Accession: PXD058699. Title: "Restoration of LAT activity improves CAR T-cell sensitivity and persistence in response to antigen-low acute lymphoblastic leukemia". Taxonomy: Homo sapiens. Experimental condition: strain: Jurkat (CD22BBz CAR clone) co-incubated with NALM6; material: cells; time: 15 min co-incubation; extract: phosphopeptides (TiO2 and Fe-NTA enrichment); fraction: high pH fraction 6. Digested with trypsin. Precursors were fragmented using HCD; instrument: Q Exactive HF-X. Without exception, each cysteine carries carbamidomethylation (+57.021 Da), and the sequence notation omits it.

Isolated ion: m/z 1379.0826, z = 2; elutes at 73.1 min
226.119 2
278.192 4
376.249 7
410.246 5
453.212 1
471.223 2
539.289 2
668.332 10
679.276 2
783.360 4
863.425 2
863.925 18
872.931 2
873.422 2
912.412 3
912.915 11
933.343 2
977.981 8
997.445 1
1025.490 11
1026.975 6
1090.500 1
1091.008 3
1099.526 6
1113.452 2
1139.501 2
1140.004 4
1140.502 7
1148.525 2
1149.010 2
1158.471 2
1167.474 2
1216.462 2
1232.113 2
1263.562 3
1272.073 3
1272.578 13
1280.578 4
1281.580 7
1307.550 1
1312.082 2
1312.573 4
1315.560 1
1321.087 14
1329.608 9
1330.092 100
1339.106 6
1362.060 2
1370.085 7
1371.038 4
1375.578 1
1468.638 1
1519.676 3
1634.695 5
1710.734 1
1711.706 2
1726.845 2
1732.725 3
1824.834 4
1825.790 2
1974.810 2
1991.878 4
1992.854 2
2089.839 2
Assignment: DSGSDQDLDGAGVR(+6.02)AS(+79.97)DLEDEESAAR(+6.02)
Estimated probability: 90%
Alternative assignments: none
Theoretical neutral mass: 2756.1449 Da; Precursor mass error: +2.1 ppm; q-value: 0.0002; Protein match: Zinc finger CCCH domain-containing protein 18 (ZC3H18, Q86VM9); Precursor neutral mass: 2756.151 Da
Assigned peaks: y4 at 410.246 | y5 +E at 539.289 | y6 +E at 668.332 | y7 +D at 783.360 | y8 +E at 912.412 | y9 +L at 1025.490 | y17 at 1824.834 | y17^2 at 912.915 | y19^2 +LD at 1026.975 | y21^2 +QD at 1148.525 | b9 at 933.343 | b19 at 1974.810 | b20 +D at 2089.839 | y12-H3PO4 at 1280.578 | y17-H3PO4 at 1726.845 | y17-H3PO4^2 at 863.925 | y19-H3PO4^2 at 977.981 | y21-H3PO4^2 at 1099.526 | y21-H2O^2 at 1139.501 | y21-NH3^2 at 1140.004 | y25-H3PO4^2 at 1272.578 | y25-H2O^2 at 1312.573 | b16-H3PO4 at 1519.676 | b17-H3PO4 at 1634.695 | b20-H3PO4 at 1991.878 | prec-H3PO4^2 at 1330.092 | prec-H2O^2 at 1370.085 | y21-NH3^2 isotope at 1140.502